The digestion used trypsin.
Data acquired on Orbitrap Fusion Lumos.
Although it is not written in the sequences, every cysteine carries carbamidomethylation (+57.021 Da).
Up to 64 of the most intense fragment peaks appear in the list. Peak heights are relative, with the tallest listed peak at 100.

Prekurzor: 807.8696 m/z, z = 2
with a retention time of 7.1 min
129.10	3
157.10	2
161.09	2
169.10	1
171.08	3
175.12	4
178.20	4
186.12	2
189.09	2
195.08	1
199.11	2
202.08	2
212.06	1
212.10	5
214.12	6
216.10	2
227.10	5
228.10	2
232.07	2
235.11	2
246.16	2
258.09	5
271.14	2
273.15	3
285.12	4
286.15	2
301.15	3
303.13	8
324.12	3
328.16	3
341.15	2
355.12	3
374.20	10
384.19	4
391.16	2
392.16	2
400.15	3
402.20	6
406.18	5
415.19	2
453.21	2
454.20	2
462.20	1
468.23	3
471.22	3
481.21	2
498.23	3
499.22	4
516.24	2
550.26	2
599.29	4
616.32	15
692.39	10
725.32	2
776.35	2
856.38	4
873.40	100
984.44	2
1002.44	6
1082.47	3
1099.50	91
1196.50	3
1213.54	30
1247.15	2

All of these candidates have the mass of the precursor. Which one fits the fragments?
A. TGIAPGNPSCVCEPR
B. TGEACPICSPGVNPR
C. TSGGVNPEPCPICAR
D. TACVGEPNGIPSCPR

TSGGVNPEPCPICAR, listed as C. Matched fragment ions of the b and y series: 2 for A, 1 for B, 14 for C and 1 for D.

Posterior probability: 99%
Peak labels:
internal GV-CO 129.10
internal GV 157.10
a(2) 161.09
b(2)-H2O 171.08
y(1) 175.12
internal VN-CO 186.12
b(2) 189.09
internal PE-CO 199.11
internal SGG 202.08
internal NP 212.10
internal VN 214.12
internal PE 227.10
b(3)-H2O 228.10
internal CA 232.07
y(2) 246.16
internal PC 258.09
internal GVN 271.14
b(4)-H2O 285.12
internal SGGV 301.15
b(4) 303.13
internal GGVN 328.16
internal NPE 341.15
a(5) 374.20
b(5)-H2O 384.19
b(5) 402.20
y(3) 406.18
internal PCPI 468.23
b(6)-H2O 498.23
b(6)-NH3 499.22
b(6) 516.24
y(9)++ 550.26
y(5)-NH3 599.29
y(5) 616.32
y(6) 776.35
y(7)-NH3 856.38
y(7) 873.40
y(8)-H2O 984.44
y(8) 1002.44
y(9)-NH3 1082.47
y(9) 1099.50
y(10) 1213.54